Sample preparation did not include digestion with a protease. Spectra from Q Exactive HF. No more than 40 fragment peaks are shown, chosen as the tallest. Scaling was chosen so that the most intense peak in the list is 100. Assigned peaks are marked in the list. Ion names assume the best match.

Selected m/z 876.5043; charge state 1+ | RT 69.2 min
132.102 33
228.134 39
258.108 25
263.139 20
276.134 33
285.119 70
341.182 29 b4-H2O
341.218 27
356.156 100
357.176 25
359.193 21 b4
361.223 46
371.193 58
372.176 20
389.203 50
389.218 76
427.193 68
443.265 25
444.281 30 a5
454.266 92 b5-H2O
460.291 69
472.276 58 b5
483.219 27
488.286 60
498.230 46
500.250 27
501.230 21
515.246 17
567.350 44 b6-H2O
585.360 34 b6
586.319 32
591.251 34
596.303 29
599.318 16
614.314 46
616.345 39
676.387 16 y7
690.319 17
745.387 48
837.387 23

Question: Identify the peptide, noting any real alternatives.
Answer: SITGIISSV
Estimated confidence: 99%

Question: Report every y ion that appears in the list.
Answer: y7.

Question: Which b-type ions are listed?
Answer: b4, b5 and b6.

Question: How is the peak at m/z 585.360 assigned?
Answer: m/z: 585.360 | Ion: b6 | Description: the first 6 residues (SITGII), charge 1+